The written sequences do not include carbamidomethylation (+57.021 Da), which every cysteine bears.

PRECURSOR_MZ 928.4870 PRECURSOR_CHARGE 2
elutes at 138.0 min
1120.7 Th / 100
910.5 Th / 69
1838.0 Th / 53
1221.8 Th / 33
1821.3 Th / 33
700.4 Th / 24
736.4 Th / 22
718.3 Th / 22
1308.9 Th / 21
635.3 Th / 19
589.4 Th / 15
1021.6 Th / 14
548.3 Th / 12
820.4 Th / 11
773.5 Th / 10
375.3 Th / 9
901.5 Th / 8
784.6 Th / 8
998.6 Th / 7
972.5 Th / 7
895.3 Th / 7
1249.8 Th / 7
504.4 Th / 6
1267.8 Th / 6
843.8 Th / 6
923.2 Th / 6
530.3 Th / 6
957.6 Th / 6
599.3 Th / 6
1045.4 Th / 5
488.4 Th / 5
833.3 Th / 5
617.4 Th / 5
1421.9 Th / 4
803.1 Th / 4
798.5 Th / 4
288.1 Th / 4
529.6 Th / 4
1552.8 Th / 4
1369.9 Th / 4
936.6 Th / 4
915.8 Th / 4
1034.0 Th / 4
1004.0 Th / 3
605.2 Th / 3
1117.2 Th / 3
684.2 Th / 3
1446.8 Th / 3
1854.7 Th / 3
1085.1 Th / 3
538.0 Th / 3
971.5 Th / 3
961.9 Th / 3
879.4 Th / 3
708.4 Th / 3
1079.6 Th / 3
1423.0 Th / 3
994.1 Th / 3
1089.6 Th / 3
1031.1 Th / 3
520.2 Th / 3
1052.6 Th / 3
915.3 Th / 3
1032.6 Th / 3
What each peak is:
* 375.3 = y3+ +AER
* 488.4 = y4+ +L
* 589.4 = y5+ +T
* 773.5 = y7+ +AL
* 936.6 = y8+ +Y
* 1120.7 = y10+ +PS
* 1221.8 = y11+ +T
* 1308.9 = y12+ +S
* 1421.9 = y13+ +L
* 820.4 = y15++ +AF
* 288.1 = b3+ +TDA
* 548.3 = b5+ +FL
* 635.3 = b6+ +S
* 736.4 = b7+ +T
* 833.3 = b8+ +P
* 1267.8 = b12+
* 1552.8 = b15+ +TLA
* 530.3 = b5-H2O+
* 617.4 = b6-H2O+
* 718.3 = b7-H2O+
* 1249.8 = b12-H2O+
* 520.2 = a5+
* 708.4 = a7+
* 1423.0 = y13+ 13C
Possible sequences:
1. TDAFLSTPSYALTLAER | very high
PTMs: none | Elemental formula: C83H130N20O28 | Intensity explained: 49% | Backbone bonds with an ion: 13 of 16 | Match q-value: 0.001

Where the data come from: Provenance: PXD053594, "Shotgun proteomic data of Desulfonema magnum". organism=Desulfonema magnum str. Montpellier. Sample conditions: material: cells; medium: fumarate; extract: whole-cell lysate, in-solution tryptic digest (shotgun). The protease used was trypsin. Instrument for these spectra: Bruker Daltonics amaZon series. Fragment masses are of low resolution, good to about 0.5 m/z.